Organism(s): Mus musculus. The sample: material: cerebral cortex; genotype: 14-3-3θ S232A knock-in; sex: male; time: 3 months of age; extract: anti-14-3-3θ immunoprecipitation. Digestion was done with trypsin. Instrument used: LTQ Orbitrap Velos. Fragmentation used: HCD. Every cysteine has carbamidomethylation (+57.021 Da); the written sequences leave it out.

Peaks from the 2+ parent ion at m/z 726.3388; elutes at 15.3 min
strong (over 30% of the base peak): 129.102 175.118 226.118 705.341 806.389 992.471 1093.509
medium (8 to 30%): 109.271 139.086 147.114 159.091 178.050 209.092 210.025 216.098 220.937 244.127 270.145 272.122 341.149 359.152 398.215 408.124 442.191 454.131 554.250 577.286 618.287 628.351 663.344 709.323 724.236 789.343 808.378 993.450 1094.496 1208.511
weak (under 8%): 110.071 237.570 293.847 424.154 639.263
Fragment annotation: {"y1": 175.118, "y4": 577.286, "y5": 705.341, "y6": 806.389, "y7": 992.471, "y8": 1093.509, "b2": 244.127, "b3": 359.152, "b2-H2O": 226.118, "b3-H2O": 341.149, "b4-H2O": 442.191, "imm W": 159.091}
Candidate sequences:
1. DKDTWTQCNKR: secure
Elemental formula: C59H94N20O21S; Theoretical neutral mass: 1450.6623 Da; Precursor error: +0.5 ppm; Cleavages seen: 7 of 10; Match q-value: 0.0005; Protein's organism: Mus musculus; Residues whose order the peaks leave open: D1-K2, C8-K10